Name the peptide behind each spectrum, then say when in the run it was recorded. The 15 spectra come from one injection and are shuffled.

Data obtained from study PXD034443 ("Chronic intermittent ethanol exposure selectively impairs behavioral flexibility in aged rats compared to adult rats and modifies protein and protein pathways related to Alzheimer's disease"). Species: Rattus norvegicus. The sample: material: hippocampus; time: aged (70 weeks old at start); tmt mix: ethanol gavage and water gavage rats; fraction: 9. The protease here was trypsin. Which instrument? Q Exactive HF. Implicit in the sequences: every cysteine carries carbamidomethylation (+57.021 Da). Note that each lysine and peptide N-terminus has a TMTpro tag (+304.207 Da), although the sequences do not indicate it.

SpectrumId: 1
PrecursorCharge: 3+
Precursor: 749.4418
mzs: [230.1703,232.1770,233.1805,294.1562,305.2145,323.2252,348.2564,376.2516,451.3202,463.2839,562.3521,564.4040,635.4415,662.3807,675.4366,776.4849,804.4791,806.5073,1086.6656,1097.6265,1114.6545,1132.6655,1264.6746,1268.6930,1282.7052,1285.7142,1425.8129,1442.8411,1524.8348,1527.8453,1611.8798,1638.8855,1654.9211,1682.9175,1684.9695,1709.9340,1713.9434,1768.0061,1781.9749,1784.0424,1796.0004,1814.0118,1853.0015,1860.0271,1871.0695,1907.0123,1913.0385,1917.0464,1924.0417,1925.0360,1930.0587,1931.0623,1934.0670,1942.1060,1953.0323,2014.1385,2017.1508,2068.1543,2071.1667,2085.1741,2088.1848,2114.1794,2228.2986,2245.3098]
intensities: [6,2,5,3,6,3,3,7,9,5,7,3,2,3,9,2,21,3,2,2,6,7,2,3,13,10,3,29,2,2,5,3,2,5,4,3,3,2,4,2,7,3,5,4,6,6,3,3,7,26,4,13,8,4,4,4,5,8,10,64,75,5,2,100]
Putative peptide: ASVLEPGRPASAGNALK (99%)
What each peak is: y1 451.3202 | y2 564.4040 | y3 635.4415 | y5 806.5073 | y9 1132.6655 | y12 1442.8411 | y14 1684.9695 | y15 1784.0424 | y16 1871.0695 | b1 376.2516 | b2 463.2839 | b3 562.3521 | b4 675.4366 | b5 804.4791 | b8 1114.6545 | b14 1611.8798 | b15 1682.9175 | b16 1796.0004 | y12-NH3 1425.8129 | b8-NH3 1097.6265 | a1 348.2564 | a5 776.4849 | a8 1086.6656 | a15 1654.9211 | a16 1768.0061 | cleaved tag 305.2145
RT (min): 49.6

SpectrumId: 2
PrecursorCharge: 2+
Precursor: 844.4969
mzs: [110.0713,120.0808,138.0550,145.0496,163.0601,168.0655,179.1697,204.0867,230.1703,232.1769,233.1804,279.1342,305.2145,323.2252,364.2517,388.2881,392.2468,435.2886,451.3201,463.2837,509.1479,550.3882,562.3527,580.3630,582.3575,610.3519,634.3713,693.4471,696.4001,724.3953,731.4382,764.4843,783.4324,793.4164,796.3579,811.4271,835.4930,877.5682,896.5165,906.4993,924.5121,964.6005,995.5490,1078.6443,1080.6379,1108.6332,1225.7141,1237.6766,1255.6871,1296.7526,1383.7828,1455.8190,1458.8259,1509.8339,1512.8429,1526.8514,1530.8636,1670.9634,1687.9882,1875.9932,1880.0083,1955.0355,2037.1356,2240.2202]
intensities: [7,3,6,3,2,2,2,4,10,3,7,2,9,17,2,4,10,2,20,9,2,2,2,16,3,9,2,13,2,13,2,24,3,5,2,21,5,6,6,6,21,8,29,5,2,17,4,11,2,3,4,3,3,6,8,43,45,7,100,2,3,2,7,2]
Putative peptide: SAFNSIAIEK (99%)
What each peak is: y1 451.3201 | y2 580.3630 | y3 693.4471 | y4 764.4843 | y5 877.5682 | y6 964.6005 | y7 1078.6443 | y8 1225.7141 | y9 1296.7526 | b1 392.2468 | b2 463.2837 | b3 610.3519 | b4 724.3953 | b5 811.4271 | b6 924.5121 | b7 995.5490 | b8 1108.6332 | b9 1237.6766 | y2-H2O 562.3527 | b5-H2O 793.4164 | b6-H2O 906.4993 | a1 364.2517 | a2 435.2886 | a3 582.3575 | a4 696.4001 | a5 783.4324 | a6 896.5165 | a8 1080.6379 | prec-H2O++ 835.4930 | prec 1687.9882 | imm(F) 120.0808 | cleaved tag 305.2145
RT (min): 67.3

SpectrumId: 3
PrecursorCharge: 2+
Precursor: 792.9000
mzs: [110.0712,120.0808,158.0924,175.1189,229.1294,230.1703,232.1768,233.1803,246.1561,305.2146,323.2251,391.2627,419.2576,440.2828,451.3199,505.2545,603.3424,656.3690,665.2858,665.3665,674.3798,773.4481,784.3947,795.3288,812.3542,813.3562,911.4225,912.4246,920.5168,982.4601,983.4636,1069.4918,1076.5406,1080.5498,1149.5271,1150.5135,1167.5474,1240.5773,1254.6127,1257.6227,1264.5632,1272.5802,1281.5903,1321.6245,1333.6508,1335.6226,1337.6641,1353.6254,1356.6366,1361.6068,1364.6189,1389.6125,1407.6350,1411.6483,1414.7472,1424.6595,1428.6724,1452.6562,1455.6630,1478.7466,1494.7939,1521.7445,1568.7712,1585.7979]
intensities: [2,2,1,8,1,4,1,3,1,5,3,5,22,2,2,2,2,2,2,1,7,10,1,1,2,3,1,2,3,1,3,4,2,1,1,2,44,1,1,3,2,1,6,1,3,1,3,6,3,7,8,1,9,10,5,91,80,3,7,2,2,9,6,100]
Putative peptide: NPSAVFCCVAR (99%)
What each peak is: y1 175.1189 | y2 246.1561 | y4 505.2545 | y5 665.2858 | y6 812.3542 | y7 911.4225 | y8 982.4601 | y9 1069.4918 | b1 419.2576 | b3 603.3424 | b4 674.3798 | b5 773.4481 | b6 920.5168 | b7 1080.5498 | b8 1240.5773 | y1-NH3 158.0924 | y2-NH3 229.1294 | y6-NH3 795.3288 | y10-NH3 1149.5271 | b4-H2O 656.3690 | b9-H2O 1321.6245 | a1 391.2627 | prec-NH3++ 784.3947 | imm(F) 120.0808 | cleaved tag 305.2146
RT (min): 57.5

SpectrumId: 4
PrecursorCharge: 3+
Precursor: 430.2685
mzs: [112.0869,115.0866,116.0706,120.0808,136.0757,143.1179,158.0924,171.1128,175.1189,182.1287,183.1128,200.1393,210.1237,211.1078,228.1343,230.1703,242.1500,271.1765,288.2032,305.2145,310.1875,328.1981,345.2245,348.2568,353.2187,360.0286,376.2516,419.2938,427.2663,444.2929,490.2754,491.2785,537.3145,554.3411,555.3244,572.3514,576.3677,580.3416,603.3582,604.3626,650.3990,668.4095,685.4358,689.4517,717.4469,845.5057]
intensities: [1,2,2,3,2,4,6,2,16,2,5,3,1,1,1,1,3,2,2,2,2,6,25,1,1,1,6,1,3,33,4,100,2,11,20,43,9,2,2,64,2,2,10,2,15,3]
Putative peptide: ADILQVGLR (99%)
What each peak is: y1 175.1189 | y2 288.2032 | y3 345.2245 | y4 444.2929 | y5 572.3514 | y6 685.4358 | b1 376.2516 | b2 491.2785 | b3 604.3626 | b4 717.4469 | b5 845.5057 | y1-NH3 158.0924 | y2-NH3 271.1765 | y3-NH3 328.1981 | y4-NH3 427.2663 | y5-NH3 555.3244 | y6-NH3 668.4095 | a1 348.2568 | a3 576.3677 | a4 689.4517 | internal GL-CO 143.1179 | internal GL 171.1128 | internal QV-CO 200.1393 | internal QV 228.1343 | internal LQ 242.1500 | imm(R-NH3) 112.0869 | cleaved tag 305.2145
RT (min): 71.6

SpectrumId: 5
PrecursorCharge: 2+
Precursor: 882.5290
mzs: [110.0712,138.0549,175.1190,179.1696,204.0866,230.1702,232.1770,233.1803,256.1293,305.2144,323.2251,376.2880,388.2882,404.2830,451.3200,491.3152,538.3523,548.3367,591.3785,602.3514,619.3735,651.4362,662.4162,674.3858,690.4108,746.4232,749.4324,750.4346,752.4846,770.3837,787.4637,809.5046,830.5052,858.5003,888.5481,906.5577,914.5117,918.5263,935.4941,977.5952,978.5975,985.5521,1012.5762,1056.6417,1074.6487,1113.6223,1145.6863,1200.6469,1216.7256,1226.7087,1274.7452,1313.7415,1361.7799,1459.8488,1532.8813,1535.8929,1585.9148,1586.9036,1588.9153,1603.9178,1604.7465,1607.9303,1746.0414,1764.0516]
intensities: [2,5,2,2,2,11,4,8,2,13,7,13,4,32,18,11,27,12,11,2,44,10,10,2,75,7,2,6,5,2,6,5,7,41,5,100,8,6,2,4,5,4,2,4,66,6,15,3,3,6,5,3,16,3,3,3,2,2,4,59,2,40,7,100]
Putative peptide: VSGAAPAPGTISK (99%)
What each peak is: y1 451.3200 | y2 538.3523 | y3 651.4362 | y4 752.4846 | y5 809.5046 | y6 906.5577 | y7 977.5952 | y8 1074.6487 | y9 1145.6863 | y10 1216.7256 | b1 404.2830 | b2 491.3152 | b3 548.3367 | b4 619.3735 | b5 690.4108 | b6 787.4637 | b7 858.5003 | b9 1012.5762 | b10 1113.6223 | b11 1226.7087 | b12 1313.7415 | y6-H2O 888.5481 | y8-H2O 1056.6417 | a1 376.2880 | a4 591.3785 | a5 662.4162 | a7 830.5052 | prec 1764.0516 | internal PGT 256.1293 | cleaved tag 305.2144
RT (min): 50.4

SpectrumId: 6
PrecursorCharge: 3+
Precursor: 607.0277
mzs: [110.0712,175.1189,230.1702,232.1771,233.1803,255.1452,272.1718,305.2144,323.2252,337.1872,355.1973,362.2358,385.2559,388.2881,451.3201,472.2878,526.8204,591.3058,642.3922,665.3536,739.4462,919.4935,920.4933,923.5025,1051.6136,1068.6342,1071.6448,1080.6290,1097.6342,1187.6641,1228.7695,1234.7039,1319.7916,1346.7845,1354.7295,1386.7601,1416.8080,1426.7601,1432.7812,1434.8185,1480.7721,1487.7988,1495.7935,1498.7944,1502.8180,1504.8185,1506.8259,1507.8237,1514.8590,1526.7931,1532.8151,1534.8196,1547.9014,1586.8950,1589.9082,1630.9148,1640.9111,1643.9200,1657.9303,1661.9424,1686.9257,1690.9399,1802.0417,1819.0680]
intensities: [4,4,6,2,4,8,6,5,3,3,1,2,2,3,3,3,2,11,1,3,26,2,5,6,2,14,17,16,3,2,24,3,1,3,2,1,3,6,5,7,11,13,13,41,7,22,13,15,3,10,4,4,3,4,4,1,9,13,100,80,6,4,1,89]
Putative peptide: GNDGKPGLSLPR (99%)
What each peak is: y1 175.1189 | y2 272.1718 | y3 385.2559 | y4 472.2878 | y6 642.3922 | y7 739.4462 | y9 1228.7695 | b1 362.2358 | b3 591.3058 | b5 1080.6290 | b7 1234.7039 | b9 1434.8185 | b10 1547.9014 | y2-NH3 255.1452 | b9-H2O 1416.8080 | prec 1819.0680 | cleaved tag 305.2144
RT (min): 46.3

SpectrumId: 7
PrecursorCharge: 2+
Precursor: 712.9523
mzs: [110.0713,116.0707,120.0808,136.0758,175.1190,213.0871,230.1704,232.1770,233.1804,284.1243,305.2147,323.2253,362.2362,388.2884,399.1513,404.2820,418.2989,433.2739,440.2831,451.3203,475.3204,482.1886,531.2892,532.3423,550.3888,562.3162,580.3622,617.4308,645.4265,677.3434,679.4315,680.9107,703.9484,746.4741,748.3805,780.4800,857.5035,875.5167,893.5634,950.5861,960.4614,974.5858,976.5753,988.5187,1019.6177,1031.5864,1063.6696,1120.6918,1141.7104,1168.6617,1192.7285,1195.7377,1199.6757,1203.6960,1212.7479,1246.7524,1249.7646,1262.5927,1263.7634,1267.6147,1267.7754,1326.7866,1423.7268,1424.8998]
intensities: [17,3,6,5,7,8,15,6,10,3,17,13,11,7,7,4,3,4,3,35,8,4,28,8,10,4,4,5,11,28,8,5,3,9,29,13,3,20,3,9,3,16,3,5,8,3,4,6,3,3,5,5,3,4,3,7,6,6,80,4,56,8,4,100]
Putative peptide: GLGLTEVK (99%)
What each peak is: y1 451.3203 | y2 550.3888 | y3 679.4315 | y4 780.4800 | y5 893.5634 | y6 950.5861 | y7 1063.6696 | b1 362.2362 | b2 475.3204 | b3 532.3423 | b4 645.4265 | b5 746.4741 | b6 875.5167 | b7 974.5858 | b6-H2O 857.5035 | a4 617.4308 | prec-H2O++ 703.9484 | prec 1424.8998 | cleaved tag 305.2147
RT (min): 61.6

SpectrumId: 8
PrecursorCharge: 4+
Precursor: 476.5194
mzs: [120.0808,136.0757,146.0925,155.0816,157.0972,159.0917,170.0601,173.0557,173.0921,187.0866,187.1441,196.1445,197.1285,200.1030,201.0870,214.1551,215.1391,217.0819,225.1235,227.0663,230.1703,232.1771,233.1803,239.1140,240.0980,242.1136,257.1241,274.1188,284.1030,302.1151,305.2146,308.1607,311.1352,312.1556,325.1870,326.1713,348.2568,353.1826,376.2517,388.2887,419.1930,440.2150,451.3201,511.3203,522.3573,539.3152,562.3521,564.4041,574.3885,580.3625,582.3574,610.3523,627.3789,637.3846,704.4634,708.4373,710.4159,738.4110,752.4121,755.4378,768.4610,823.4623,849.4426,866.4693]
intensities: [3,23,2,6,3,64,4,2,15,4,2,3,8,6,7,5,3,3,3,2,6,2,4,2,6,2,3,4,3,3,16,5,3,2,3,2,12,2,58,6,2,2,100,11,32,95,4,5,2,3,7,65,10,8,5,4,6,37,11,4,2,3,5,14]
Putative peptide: AYAQQLTDWAK (99%)
What each peak is: y1 451.3201 | y2 522.3573 | y3 708.4373 | y4 823.4623 | b1 376.2517 | b2 539.3152 | b3 610.3523 | b4 738.4110 | b5 866.4693 | b5-NH3 849.4426 | a1 348.2568 | a2 511.3203 | a3 582.3574 | a4 710.4159 | internal LT-CO 187.1441 | internal LT-H2O 197.1285 | internal AQ 200.1030 | internal LT 215.1391 | internal TD 217.0819 | internal QQ 257.1241 | internal DW-CO 274.1188 | internal DW 302.1151 | imm(Y) 136.0757 | imm(W) 159.0917 | cleaved tag 305.2146
RT (min): 72.5

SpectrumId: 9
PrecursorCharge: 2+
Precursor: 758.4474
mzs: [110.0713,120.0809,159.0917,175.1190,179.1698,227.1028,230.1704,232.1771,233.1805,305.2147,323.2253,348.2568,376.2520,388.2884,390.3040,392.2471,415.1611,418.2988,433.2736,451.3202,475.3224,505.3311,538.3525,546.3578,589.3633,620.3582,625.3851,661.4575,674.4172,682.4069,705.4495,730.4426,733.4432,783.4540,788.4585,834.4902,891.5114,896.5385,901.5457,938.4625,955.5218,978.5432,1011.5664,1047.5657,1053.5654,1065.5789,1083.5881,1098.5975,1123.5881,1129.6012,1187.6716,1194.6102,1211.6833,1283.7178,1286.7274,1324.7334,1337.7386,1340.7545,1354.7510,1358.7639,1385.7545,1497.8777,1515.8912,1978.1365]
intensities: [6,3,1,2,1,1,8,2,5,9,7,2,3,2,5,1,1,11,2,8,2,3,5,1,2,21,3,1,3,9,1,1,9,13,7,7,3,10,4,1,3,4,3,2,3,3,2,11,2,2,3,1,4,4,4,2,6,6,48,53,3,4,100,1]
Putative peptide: LSDITGSSK (99%)
What each peak is: y1 451.3202 | y2 538.3525 | y3 625.3851 | y4 682.4069 | y5 783.4540 | y6 896.5385 | y7 1011.5664 | y8 1098.5975 | b1 418.2988 | b2 505.3311 | b3 620.3582 | b4 733.4432 | b5 834.4902 | b6 891.5114 | b7 978.5432 | b8 1065.5789 | b8-H2O 1047.5657 | a1 390.3040 | a4 705.4495 | prec 1515.8912 | cleaved tag 305.2147
RT (min): 54.4

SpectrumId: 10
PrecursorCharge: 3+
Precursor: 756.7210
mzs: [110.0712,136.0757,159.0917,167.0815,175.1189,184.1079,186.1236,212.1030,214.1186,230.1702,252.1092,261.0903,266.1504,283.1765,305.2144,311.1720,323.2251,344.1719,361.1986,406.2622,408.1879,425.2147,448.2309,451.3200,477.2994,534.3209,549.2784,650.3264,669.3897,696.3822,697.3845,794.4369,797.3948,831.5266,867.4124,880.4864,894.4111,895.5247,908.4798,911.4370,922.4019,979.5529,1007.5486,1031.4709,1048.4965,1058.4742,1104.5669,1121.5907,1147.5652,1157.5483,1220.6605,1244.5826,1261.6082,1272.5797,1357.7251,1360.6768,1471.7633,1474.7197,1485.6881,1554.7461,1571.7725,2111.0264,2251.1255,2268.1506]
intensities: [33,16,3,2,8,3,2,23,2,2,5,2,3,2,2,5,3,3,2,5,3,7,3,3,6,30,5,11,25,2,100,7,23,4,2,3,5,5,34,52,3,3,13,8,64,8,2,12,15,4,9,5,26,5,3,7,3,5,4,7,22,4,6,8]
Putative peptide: TAGYPNVNVHNFTTSWR (99%)
What each peak is: y1 175.1189 | y2 361.1986 | y3 448.2309 | y4 549.2784 | y5 650.3264 | y6 797.3948 | y7 911.4370 | y8 1048.4965 | y9 1147.5652 | y10 1261.6082 | y11 1360.6768 | y12 1474.7197 | y13 1571.7725 | b1 406.2622 | b2 477.2994 | b3 534.3209 | b4 697.3845 | b5 794.4369 | b6 908.4798 | b7 1007.5486 | b8 1121.5907 | b9 1220.6605 | b10 1357.7251 | b11 1471.7633 | y2-NH3 344.1719 | y7-NH3 894.4111 | y8-NH3 1031.4709 | y10-NH3 1244.5826 | y13-NH3 1554.7461 | b8-NH3 1104.5669 | a4 669.3897 | a6 880.4864 | a7 979.5529 | prec 2268.1506 | internal PN-CO 184.1079 | internal NV-CO 186.1236 | internal PN 212.1030 | internal NV 214.1186 | internal HN 252.1092 | internal PNV 311.1720 | internal PNVN 425.2147 | imm(H) 110.0712 | imm(Y) 136.0757 | imm(W) 159.0917 | cleaved tag 305.2144
RT (min): 61.4

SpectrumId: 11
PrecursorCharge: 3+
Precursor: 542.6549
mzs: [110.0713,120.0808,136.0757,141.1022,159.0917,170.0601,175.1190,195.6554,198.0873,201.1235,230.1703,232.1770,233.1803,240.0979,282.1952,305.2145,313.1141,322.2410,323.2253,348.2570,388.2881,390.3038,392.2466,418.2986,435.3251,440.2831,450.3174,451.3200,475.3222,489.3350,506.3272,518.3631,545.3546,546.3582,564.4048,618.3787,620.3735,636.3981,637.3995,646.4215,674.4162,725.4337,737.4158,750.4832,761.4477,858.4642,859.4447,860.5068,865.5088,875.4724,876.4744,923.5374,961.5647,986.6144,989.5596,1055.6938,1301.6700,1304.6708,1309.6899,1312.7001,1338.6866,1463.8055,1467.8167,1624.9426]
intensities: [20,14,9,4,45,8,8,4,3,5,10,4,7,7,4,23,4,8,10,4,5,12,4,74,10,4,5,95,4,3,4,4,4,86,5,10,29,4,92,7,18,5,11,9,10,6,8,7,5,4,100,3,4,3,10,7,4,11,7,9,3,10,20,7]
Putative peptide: LQQSDIWK (99%)
What each peak is: y1 451.3200 | y2 637.3995 | y3 750.4832 | y4 865.5088 | b1 418.2986 | b2 546.3582 | b3 674.4162 | b4 761.4477 | b5 876.4744 | b6 989.5596 | y2-NH3 620.3735 | b5-H2O 858.4642 | b5-NH3 859.4447 | a1 390.3038 | a2 518.3631 | a3 646.4215 | a6 961.5647 | imm(W) 159.0917 | cleaved tag 305.2145
RT (min): 65.1

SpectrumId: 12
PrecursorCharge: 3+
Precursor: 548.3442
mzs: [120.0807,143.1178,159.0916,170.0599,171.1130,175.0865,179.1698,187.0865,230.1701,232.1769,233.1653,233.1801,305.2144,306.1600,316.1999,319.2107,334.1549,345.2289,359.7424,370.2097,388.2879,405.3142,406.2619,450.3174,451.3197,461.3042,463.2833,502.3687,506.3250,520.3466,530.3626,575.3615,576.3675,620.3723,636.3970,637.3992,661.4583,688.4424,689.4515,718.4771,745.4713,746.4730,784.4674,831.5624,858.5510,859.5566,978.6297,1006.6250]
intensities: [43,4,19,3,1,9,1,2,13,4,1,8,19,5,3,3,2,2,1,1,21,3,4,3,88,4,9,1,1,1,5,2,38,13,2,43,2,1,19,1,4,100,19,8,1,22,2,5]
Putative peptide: TGLLGIFWK (99%)
What each peak is: y1 451.3197 | y2 637.3992 | y3 784.4674 | b1 406.2619 | b2 463.2833 | b3 576.3675 | b4 689.4515 | b5 746.4730 | b6 859.5566 | b7 1006.6250 | y2-NH3 620.3723 | a4 661.4583 | a5 718.4771 | a6 831.5624 | a7 978.6297 | internal GL-CO 143.1178 | internal GL 171.1130 | internal FW-CO 306.1600 | internal FW 334.1549 | imm(F) 120.0807 | imm(W) 159.0916 | cleaved tag 305.2144
RT (min): 97.9

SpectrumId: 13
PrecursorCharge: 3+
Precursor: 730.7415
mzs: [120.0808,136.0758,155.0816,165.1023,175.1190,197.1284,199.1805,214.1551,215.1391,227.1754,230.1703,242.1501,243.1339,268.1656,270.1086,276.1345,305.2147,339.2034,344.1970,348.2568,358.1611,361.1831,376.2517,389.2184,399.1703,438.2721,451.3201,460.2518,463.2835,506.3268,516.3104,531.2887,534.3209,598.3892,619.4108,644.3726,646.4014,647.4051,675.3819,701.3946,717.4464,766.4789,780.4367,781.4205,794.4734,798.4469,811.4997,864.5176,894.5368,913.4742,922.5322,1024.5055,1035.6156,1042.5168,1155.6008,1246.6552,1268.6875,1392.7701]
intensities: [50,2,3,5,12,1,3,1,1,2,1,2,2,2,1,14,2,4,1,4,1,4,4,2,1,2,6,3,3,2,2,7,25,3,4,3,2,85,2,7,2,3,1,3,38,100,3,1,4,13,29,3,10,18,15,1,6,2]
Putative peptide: ASALFQLLEDPGLAVADR (99%)
What each peak is: y1 175.1190 | y3 361.1831 | y4 460.2518 | y5 531.2887 | y6 644.3726 | y7 701.3946 | y8 798.4469 | y9 913.4742 | y10 1042.5168 | y11 1155.6008 | y12 1268.6875 | b1 376.2517 | b2 463.2835 | b3 534.3209 | b4 647.4051 | b5 794.4734 | b6 922.5322 | b7 1035.6156 | b10 1392.7701 | y8-H2O 780.4367 | y8-NH3 781.4205 | y10-H2O 1024.5055 | b3-H2O 516.3104 | a1 348.2568 | a3 506.3268 | a4 619.4108 | a5 766.4789 | a6 894.5368 | internal PG 155.0816 | internal LL-CO 199.1805 | internal QL-CO 214.1551 | internal LE-CO 215.1391 | internal LL 227.1754 | internal QL 242.1501 | internal LE 243.1339 | internal PGL 268.1656 | internal DPG 270.1086 | internal FQ 276.1345 | internal PGLA 339.2034 | internal LED 358.1611 | internal LFQ 389.2184 | internal PGLAV 438.2721 | imm(F) 120.0808 | cleaved tag 305.2147
RT (min): 103.6

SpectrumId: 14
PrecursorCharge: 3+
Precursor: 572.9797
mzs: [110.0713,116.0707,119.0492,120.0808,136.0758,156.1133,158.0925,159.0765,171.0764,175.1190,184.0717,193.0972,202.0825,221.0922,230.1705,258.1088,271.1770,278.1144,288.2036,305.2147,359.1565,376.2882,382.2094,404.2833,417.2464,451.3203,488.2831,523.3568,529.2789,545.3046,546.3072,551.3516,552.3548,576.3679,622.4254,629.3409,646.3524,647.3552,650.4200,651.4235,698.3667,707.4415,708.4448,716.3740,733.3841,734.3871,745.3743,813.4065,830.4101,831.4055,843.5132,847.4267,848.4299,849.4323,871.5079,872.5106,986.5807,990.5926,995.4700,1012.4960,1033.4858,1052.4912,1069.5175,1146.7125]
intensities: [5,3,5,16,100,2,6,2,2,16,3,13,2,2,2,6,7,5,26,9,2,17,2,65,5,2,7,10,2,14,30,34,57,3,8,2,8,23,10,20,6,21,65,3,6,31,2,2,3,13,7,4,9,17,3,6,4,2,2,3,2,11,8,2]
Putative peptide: VFVGYNSTGAELR (99%)
What each peak is: y1 175.1190 | y2 288.2036 | y3 417.2464 | y4 488.2831 | y5 545.3046 | y6 646.3524 | y7 733.3841 | y8 847.4267 | b1 404.2833 | b2 551.3516 | b3 650.4200 | b4 707.4415 | y1-NH3 158.0925 | y2-NH3 271.1770 | a1 376.2882 | a2 523.3568 | a3 622.4254 | internal TG 159.0765 | internal NS-H2O 184.0717 | internal GY-CO 193.0972 | internal NS 202.0825 | internal GY 221.0922 | internal GAE 258.1088 | internal YN 278.1144 | internal TGAE 359.1565 | imm(F) 120.0808 | imm(Y) 136.0758 | cleaved tag 305.2147
RT (min): 64.8

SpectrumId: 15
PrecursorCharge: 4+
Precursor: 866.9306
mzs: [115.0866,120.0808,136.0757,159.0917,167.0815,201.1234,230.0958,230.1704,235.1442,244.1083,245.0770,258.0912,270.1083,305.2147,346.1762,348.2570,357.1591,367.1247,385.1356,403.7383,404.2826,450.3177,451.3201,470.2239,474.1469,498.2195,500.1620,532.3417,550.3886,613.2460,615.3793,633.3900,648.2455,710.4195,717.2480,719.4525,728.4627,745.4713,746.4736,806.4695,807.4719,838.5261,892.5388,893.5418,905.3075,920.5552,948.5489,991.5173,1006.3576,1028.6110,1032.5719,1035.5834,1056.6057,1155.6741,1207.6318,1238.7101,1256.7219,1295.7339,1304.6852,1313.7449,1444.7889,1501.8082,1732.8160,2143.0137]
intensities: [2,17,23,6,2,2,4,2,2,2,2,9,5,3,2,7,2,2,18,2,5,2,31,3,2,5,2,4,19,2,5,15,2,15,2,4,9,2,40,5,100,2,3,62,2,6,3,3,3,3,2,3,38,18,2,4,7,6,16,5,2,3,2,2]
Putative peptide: VQTLFYVTGMGWDENDPGDDLPCVK (99%)
What each peak is: y1 451.3201 | y2 550.3886 | y3 710.4195 | y4 807.4719 | y5 920.5552 | y6 1035.5834 | y8 1207.6318 | y9 1304.6852 | b1 404.2826 | b2 532.3417 | b3 633.3900 | b4 746.4736 | b5 893.5418 | b6 1056.6057 | b7 1155.6741 | b8 1256.7219 | b9 1313.7449 | b10 1444.7889 | b11 1501.8082 | b3-H2O 615.3793 | b4-H2O 728.4627 | b8-H2O 1238.7101 | b9-H2O 1295.7339 | b16-H2O 2143.0137 | a6 1028.6110 | internal VT 201.1234 | internal PC-CO 230.0958 | internal GW 244.1083 | internal DE 245.0770 | internal PC 258.0912 | internal DPG 270.1083 | internal PCV 357.1591 | internal DPGD 385.1356 | internal DEND 474.1469 | internal PGDDL 498.2195 | imm(F) 120.0808 | imm(Y) 136.0757 | imm(W) 159.0917 | cleaved tag 305.2147
RT (min): 101.8